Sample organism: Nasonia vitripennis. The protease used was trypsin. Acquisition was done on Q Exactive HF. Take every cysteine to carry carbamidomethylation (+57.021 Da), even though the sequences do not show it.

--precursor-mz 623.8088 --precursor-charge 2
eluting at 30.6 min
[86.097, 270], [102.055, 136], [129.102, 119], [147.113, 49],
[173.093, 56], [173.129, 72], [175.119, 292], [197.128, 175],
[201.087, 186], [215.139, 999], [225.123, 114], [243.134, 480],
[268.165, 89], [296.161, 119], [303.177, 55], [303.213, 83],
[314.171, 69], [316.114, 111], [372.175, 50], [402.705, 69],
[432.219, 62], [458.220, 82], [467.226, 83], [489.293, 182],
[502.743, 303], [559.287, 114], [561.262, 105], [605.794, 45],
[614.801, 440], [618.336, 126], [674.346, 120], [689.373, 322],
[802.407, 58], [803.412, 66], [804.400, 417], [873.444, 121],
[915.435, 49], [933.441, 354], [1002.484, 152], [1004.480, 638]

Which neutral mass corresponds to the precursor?
(m/z − 1.00728) × 2 = 1245.603 Da.

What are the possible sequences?
* ELAEDAEWKR - 0.99

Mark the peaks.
{"immonium L/I": 86.097, "a_1": 102.055, "internal AE-CO": 173.093, "y_1": 175.119, "internal AE": 201.087, "a_2": 215.139, "b_2-H2O": 225.123, "b_2": 243.134, "b_3-H2O": 296.161, "y_2": 303.213, "b_3": 314.171, "internal AED": 316.114, "y_6++": 402.705, "y_7-H2O++": 458.220, "y_7++": 467.226, "y_3": 489.293, "y_8++": 502.743, "y_9++": 559.287, "prec-H2O++": 614.801, "y_4": 618.336, "y_5": 689.373, "y_6": 804.400, "y_7-H2O": 915.435, "y_7": 933.441, "y_8": 1004.480}

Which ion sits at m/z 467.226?
m/z 467.226, ion y_7++, the last 7 residues (EDAEWKR), charge 2+.

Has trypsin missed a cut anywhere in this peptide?
The chain stayed uncut after K9, which makes 1.

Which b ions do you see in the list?
b2 and b3.